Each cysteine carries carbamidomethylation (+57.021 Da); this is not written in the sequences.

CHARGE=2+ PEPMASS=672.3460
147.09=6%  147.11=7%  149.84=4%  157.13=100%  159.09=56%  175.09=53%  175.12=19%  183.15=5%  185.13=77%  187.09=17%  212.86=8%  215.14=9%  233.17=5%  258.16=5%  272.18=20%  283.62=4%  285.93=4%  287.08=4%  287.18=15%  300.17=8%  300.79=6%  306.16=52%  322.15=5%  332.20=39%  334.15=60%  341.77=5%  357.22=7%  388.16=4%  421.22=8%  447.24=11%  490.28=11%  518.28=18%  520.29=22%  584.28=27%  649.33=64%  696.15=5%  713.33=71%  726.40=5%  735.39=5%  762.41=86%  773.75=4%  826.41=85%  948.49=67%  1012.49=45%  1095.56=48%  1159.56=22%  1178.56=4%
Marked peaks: y1+ = 175.12, y2+ = 322.15, y3+ = 421.22, y4+ = 584.28, y5+ = 713.33, y6+ = 826.41, y7+ = 1012.49, y8+ = 1159.56, b2+ = 185.13, b3+ = 332.20, b4+ = 518.28, y2-CH4SO+ = 258.16, y3-CH4SO+ = 357.22, y4-CH4SO+ = 520.29, y5-CH4SO+ = 649.33, y6-CH4SO+ = 762.41, y7-CH4SO+ = 948.49, y8-CH4SO+ = 1095.56, a2+ = 157.13, a4+ = 490.28, int(FW-CO) = 306.16, int(FW) = 334.15, int(IFW) = 447.24, imm. W = 159.09
Peptide call: AIFWIEYVM(ox)R
Reliability: very strong
Modifications: oxidation on M9; Error: +2.3 ppm; Backbone bonds with an ion: 8 of 9; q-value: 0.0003; Measured neutral mass: 1342.677 Da

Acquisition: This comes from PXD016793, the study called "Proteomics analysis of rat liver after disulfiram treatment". The sample was sourced from Rattus norvegicus. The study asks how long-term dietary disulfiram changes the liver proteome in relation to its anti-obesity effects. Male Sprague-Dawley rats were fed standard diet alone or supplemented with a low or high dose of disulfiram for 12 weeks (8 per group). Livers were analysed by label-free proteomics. Experimental condition: strain: Sprague-Dawley; material: liver; treatment: none (standard diet alone); dose: 0 mg/kg body weight; medium: standard diet; time: 12 weeks. Protease: trypsin. Measured on Q Exactive (HCD).